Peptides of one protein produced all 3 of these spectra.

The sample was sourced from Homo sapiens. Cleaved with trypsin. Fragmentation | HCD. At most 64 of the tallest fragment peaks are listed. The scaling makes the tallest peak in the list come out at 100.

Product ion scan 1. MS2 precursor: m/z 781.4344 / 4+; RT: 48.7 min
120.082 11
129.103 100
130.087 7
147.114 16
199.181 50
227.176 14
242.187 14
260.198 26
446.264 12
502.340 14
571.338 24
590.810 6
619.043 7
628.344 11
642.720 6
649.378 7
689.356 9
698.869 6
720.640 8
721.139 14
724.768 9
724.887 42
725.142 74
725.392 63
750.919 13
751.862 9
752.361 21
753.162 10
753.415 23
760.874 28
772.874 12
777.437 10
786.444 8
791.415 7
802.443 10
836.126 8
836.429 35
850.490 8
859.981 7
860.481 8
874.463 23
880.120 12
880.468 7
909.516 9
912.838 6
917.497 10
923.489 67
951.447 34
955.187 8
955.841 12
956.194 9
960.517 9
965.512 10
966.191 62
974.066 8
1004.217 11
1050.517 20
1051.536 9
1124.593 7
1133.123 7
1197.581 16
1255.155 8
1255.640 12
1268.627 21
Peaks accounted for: imm(F) at 120.082; y1-H2O at 129.103; y1-NH3 at 130.087; y1 at 147.114; a2 at 199.181; b2 at 227.176; y2-H2O at 242.187; y2 at 260.198; y4 at 446.264; b4 at 502.340; b15^3 at 619.043; b16^3 at 642.720; y6 at 689.356; y12^2 at 698.869; b18^3 at 724.768; y25^4 at 753.162; y25^4 isotope at 753.415; y21^3 at 836.126; y7 at 836.429; y22^3 at 874.463; y23^3 at 923.489; y8 at 951.447; b24^3 at 955.187; y24^3 at 966.191; y9 at 1050.517; y19-NH3^2 at 1124.593; y19^2 at 1133.123; y10 at 1197.581; y11 at 1268.627
Hits:
- LLKFDQLNIQRTQKKAFVDFNEGEIK (confident)

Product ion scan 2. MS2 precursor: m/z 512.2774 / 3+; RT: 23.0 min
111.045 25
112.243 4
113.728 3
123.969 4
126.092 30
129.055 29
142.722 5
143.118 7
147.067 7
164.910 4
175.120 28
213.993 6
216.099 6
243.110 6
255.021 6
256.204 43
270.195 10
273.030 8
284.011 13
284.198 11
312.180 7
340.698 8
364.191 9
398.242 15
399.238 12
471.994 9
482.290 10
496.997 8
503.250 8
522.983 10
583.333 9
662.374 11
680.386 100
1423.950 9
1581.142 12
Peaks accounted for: a1 at 143.118; y1 at 175.120; internal-SQ at 216.099; internal-QN at 243.110; a2 at 256.204; b2 at 284.198; y2 at 312.180; y6^2 at 340.698; b6^2 at 364.191; b3 at 398.242; y4 at 482.290; y5 at 583.333; y6-H2O at 662.374; y6 at 680.386
Hits:
- (ac)-KINSQNQPTGIHR (confident)

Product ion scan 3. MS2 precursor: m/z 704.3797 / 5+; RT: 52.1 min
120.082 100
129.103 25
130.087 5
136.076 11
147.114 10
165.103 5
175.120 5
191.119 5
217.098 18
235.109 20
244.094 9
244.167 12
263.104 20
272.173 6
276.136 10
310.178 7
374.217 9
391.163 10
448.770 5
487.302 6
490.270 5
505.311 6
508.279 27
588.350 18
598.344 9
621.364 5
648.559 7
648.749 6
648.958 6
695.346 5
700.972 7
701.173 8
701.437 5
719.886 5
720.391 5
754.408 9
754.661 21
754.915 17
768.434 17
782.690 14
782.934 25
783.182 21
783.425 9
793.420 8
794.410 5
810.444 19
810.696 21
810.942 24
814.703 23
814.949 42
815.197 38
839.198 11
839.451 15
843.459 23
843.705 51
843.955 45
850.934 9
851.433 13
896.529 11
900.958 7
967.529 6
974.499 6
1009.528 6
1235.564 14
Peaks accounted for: imm(F) at 120.082; y1-H2O at 129.103; y1-NH3 at 130.087; imm(Y) at 136.076; y1 at 147.114; a2 at 235.109; b2 at 263.104; y2 at 310.178; b3 at 391.163; y7^2 at 448.770; y4-H2O at 490.270; y8^2 at 505.311; y4 at 508.279; y10^2 at 598.344; y5 at 621.364; precursor-NH3^5 at 700.972; precursor-NH3^5 isotope at 701.173; y12^2 at 719.886; y12^2 isotope at 720.391; y6 at 768.434; y13^2 at 793.420; y14^2 at 850.934; y14^2 isotope at 851.433; y7 at 896.529; y24^3 at 967.529; y17^2 at 1009.528
Hits:
- FDQLNIQRTQKKAFVDFNEGEIKFIPTYK (confident)

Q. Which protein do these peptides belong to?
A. Inositol polyphosphate 5-phosphatase OCRL (OCRL, Q01968).

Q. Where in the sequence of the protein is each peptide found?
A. KINSQNQPTGIHR (163-175), LLKFDQLNIQRTQKKAFVDFNEGEIK (447-472), FDQLNIQRTQKKAFVDFNEGEIKFIPTYK (450-478).

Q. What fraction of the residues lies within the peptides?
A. They cover 45 of 901 residues (5%).